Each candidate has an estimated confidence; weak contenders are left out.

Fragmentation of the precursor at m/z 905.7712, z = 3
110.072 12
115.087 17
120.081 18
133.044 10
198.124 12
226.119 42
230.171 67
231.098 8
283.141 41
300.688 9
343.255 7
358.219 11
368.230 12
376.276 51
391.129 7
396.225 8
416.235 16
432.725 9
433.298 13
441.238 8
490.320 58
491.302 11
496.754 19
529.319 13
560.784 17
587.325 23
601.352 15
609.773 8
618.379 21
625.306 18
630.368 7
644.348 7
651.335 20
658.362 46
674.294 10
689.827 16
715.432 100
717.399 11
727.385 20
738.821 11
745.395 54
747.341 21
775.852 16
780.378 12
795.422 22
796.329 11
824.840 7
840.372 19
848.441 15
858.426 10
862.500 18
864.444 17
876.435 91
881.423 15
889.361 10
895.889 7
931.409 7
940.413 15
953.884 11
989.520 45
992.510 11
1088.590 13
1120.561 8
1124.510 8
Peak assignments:
376.276: y1 +K(tmt)
491.302: y2 +D
651.335: y3 +C(cam)
780.378: y4 +E
881.423: y5 +T
1124.510: y7 +NE
343.255: b1 +(tmt)-I
587.325: b3 +EN(deam)
644.348: b4 +G
745.395: b5 +T
876.435: b6 +M
989.520: b7 +I
1088.590: b8 +V
727.385: b5-H2O
858.426: b6-H2O
717.399: a5
848.441: a6
391.129: internal-C(cam)TE
133.044: immonium C(cam)
230.171: tag ion
Peptide call: (tmt)-IEN(deam)GTMIVC(cam)TELNETEC(cam)DK(tmt) (secure, 99%)
Chemical formula: C106[13C]8H189N25[15N]2O42S3
Calculated mass: 2714.2855 Da
Precursor mass error: +2.3 ppm
Cleavages seen: 13 of 18
Protein: Group IIF secretory phospholipase A2 (Pla2g2f, Q9QZT4)
Residues: 90-108
Taxon: Mus musculus
Measured neutral mass: 2714.292 Da
Order not fixed by the main ion series: E2-N3, C9-L12, N13-E14

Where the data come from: The sample was sourced from Mus musculus. Islet proteins digested, TMT labeled, sequential TiO2 enrichment of phosphopeptides and formerly sialylated N-linked glycopeptides; LC-MS/MS on Orbitrap Fusion Lumos and Q Exactive HF. Sample conditions: strain: C57BL/6J; material: pancreatic islets.